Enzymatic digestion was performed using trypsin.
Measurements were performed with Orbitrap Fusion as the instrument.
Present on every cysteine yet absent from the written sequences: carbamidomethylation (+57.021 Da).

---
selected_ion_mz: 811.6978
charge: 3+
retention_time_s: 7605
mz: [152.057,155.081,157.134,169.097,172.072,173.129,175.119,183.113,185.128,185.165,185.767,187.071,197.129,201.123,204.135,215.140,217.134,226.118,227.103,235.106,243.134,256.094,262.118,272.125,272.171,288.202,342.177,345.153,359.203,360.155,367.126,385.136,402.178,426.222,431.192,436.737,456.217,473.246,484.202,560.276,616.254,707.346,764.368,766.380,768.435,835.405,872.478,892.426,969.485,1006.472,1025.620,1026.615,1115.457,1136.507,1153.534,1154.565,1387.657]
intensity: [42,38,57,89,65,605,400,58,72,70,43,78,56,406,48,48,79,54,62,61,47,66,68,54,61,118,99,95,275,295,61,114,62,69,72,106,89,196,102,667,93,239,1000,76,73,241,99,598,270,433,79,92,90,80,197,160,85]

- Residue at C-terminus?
  That is arginine (R).

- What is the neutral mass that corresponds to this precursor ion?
  That works out to 2432.072 Da: (m/z − 1.00728) × 3.

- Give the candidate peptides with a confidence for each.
  - SLADDNPFDASFFNGAGFSNPSR - 99%

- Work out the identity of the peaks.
  157.134 = int LA-CO, 172.072 = int NG, 173.129 = a2, 175.119 = y1, 183.113 = b2-H2O, 185.128 = int LA, 187.071 = int AD, 201.123 = b2, 235.106 = int SF, 262.118 = int FN, 342.177 = y3-NH3, 359.203 = y3, 360.155 = int PFD, 431.192 = int PFDA, 456.217 = y4-NH3, 473.246 = y4, 484.202 = b5-H2O, 560.276 = y5, 616.254 = b6, 707.346 = y6, 764.368 = y7, 835.405 = y8, 892.426 = y9, 1006.472 = y10, 1115.457 = b11-H2O, 1136.507 = y11-NH3, 1153.534 = y11

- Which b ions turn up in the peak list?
  b2 and b6.

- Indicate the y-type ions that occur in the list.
  y1, y3, y4, y5, y6, y7, y8, y9, y10 and y11.